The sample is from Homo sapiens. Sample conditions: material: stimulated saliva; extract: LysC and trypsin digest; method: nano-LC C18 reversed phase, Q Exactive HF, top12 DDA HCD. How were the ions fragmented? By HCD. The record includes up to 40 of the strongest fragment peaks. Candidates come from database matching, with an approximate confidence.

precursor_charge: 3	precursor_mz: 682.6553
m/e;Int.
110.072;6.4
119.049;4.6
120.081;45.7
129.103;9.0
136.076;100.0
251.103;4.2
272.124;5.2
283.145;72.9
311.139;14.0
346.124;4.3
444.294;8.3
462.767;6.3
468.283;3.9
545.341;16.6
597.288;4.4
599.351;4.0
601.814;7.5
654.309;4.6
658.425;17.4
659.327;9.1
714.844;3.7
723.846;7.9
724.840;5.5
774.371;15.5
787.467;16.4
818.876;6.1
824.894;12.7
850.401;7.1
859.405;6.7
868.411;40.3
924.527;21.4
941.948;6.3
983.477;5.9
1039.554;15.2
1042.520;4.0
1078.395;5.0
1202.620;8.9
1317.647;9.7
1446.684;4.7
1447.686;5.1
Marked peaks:
  444.294 y4
  545.341 y5 +T
  658.425 y6 +I
  787.467 y7 +E
  924.527 y8 +H
  462.767 y8++
  1039.554 y9 +D
  1202.620 y10 +Y
  601.814 y10++
  1317.647 y11 +D
  659.327 y11++
  1446.684 y12 +E
  723.846 y12++
  774.371 y13++ +T
  824.894 y14++ +T
  868.411 y15++ +S
  941.948 y16++ +F
  311.139 b2 +YF
  714.844 y12-H2O++
  859.405 y15-H2O++
  283.145 a2
  346.124 internal TED
  110.072 imm. H
  120.081 imm. F
  136.076 imm. Y
  1447.686 y12 M+1
Putative peptide: YFSTTEDYDHEITGLRV, probability 99%
PTMs: none; Formula: C91H132N22O32; Calculated mass: 2044.9378 Da; Protein: Pancreatic adenocarcinoma up-regulated factor (ZG16B, Q96DA0); Residues: 27-43; Protein's organism: Homo sapiens; Precursor neutral mass: 2044.944 Da; Residues the ladder does not order: G14-V17